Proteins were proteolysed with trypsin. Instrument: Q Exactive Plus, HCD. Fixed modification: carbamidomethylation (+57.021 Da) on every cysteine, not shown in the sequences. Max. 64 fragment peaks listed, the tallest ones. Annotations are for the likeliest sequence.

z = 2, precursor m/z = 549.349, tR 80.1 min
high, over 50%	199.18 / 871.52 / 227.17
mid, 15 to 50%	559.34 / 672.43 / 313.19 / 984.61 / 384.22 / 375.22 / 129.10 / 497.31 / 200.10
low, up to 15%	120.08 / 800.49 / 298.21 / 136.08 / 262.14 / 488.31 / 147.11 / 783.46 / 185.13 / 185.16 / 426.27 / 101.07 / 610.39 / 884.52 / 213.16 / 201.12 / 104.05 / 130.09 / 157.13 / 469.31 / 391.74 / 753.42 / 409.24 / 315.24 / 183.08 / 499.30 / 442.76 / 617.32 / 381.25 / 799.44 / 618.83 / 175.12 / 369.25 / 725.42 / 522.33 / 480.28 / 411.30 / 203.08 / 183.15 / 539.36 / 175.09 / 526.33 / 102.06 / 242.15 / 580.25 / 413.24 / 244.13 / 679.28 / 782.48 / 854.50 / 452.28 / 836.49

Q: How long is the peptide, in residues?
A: A total of 10 residues.

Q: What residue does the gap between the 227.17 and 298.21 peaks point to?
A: Here the gap is 71.04, a match for alanine (A) with its residue mass of 71.04.

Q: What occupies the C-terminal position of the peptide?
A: That is lysine (K).

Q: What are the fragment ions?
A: y1 +K (147.11), y2 +D (262.14), y3 +L (375.22), y4 +I (488.31), y5 +A (559.34), y6 +I (672.43), y7 +Q (800.49), y8 +A (871.52), y9 +L (984.61), b2 +IL (227.17), b3 +A (298.21), b4 +Q (426.27), b5 +I (539.36), b6 +A (610.39), y1-H2O (129.10), y1-NH3 (130.09), y2-H2O (244.13), y7-H2O (782.48), y7-NH3 (783.46), y7-H2O++ (391.74), y8-NH3 (854.50), b4-NH3 (409.24), b5-NH3 (522.33), a2 (199.18), internal-LA-CO (157.13), internal-LA (185.13), internal-AQ (200.10), internal-QI (242.15), internal-LAQ (313.19), internal-AQIA (384.22), internal-IAIL (411.30), internal-AILD (413.24), Imm-Q (101.07)

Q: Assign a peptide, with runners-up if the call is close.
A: ILAQIAILDK - very high, 99%

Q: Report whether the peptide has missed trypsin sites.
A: Zero missed sites.

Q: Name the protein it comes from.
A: Large ribosomal subunit protein bL20c (rpl20, P06385), residues 94 to 103.